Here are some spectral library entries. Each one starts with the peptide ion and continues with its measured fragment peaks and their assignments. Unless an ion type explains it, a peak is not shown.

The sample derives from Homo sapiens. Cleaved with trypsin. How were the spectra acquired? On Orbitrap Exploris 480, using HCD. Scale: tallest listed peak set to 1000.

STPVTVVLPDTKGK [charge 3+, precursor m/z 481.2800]
BEGIN PEAKS
645.357 : 1000 (y6)
161.092 : 476 (a2)
129.102 : 437 (y1-H2O)
323.183 : 372 (y6++)
189.087 : 333 (b2)
397.246 : 303 (int(PVTV))
298.175 : 271 (int(TPV))
496.311 : 271 (int(PVTVV))
857.507 : 245 (y8)
758.443 : 229 (y7)
1057.626 : 200 (y10)
433.275 : 195 (y4)
442.229 : 168 (int(PDTK))
280.166 : 146 (int(TPV-H2O))
548.302 : 124 (y5)
627.350 : 118 (y6-H2O)
314.136 : 102 (int(PDT))
300.193 : 102 (int(VTV))
147.113 : 91 (y1)
204.135 : 83 (y2)
628.332 : 65 (y6-NH3)
130.087 : 65 (y1-NH3)
282.181 : 65 (int(VTV-H2O))
332.230 : 65 (y3)
567.315 : 64 (b6-H2O)
956.575 : 61 (y9)
499.255 : 60 (int(PDTKG))
531.287 : 55 (y5-NH3)
740.423 : 46 (y7-H2O)
186.124 : 42 (y2-H2O)
190.093 : 42 (b2 M+1)
1156.684 : 37 (y11)
END PEAKS
Match confidence: 99%

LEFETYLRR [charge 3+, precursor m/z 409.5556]
BEGIN PEAKS
492.766 : 1000 (y7++)
557.288 : 568 (y8++)
120.081 : 470 (imm(F))
215.139 : 399 (a2)
175.119 : 371 (y1)
249.123 : 299 (int(EF-CO))
354.711 : 293 (y5++)
691.386 : 224 (y5-NH3)
548.283 : 211 (y8-H2O++)
419.232 : 186 (y6++)
277.118 : 123 (int(EF))
820.428 : 121 (y6-NH3)
590.342 : 115 (y4-NH3)
243.134 : 114 (b2)
136.076 : 88 (imm(Y))
427.278 : 84 (y3-NH3)
483.760 : 41 (y7-H2O++)
259.107 : 36 (int(EF-H2O))
314.195 : 35 (y2-NH3)
837.461 : 33 (y6)
534.305 : 32 (int(TYLR))
444.302 : 30 (y3)
345.705 : 29 (y5-H2O++)
607.365 : 28 (y4)
158.093 : 25 (y1-NH3)
378.163 : 24 (int(FET))
END PEAKS
Match confidence: 99%